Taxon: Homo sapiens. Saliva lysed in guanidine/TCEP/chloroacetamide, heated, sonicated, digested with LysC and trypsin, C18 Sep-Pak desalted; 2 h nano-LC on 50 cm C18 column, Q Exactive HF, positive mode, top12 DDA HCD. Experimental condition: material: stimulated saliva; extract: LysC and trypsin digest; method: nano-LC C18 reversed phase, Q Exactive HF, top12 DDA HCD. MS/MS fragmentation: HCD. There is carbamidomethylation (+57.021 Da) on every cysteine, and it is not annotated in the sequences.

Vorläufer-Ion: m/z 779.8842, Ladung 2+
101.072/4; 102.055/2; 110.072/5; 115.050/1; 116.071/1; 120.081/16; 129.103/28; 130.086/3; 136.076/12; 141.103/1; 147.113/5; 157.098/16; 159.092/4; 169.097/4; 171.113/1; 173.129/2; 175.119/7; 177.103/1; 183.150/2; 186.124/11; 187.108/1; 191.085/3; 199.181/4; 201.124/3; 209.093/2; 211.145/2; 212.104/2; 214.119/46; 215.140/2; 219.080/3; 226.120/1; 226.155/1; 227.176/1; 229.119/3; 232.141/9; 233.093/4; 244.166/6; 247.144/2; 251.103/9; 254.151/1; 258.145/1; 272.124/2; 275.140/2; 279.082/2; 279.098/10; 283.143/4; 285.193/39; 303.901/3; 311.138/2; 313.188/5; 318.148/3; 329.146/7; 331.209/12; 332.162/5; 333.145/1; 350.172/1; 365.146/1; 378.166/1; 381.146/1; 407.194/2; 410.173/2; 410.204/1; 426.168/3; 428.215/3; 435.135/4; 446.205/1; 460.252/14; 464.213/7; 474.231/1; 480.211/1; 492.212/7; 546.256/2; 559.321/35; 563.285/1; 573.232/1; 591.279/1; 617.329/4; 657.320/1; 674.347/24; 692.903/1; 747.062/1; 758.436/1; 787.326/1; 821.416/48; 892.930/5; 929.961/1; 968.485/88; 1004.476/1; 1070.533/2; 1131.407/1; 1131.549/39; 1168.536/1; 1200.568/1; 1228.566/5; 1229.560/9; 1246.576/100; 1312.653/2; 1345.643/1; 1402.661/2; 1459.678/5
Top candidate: VGGVN[Deamidated]YFFDVEVGR (99%)
Monoisotopic mass: 1557.7464 Da; Precursor error: +4.8 ppm; From protein: Cystatin-SN (CST1, P01037); Residues: 78-91; Observed mass: 1557.754 Da; Residues whose order the peaks leave open: none
Identified fragments: 175.119 = y1 | 232.141 = y2 | 331.209 = y3 | 460.252 = y4 | 559.321 = y5 | 674.347 = y6 | 821.416 = y7 | 968.485 = y8 | 1131.549 = y9 | 1246.576 = y10 | 1345.643 = y11 | 1402.661 = y12 | 1459.678 = y13 | 157.098 = b2 | 214.119 = b3 | 313.188 = b4 | 428.215 = b5 | 591.279 = b6 | 657.320 = y6-NH3 | 1229.560 = y10-NH3 | 410.204 = b5-H2O | 129.103 = a2 | 186.124 = a3 | 285.193 = a4 | 563.285 = a6 | 115.050 = GG internal | 201.124 = VE-CO internal | 229.119 = VE internal | 251.103 = N[Deamidated]Y-CO internal | 272.124 = GVN[Deamidated] internal | 279.098 = N[Deamidated]Y internal | 283.143 = YF-CO internal | 311.138 = YF internal | 329.146 = GGVN[Deamidated] internal | 378.166 = VN[Deamidated]Y internal | 410.173 = FFD internal | 426.168 = N[Deamidated]YF internal | 573.232 = N[Deamidated]YFF internal | 102.055 = imm(E) | 120.081 = imm(F) | 136.076 = imm(Y)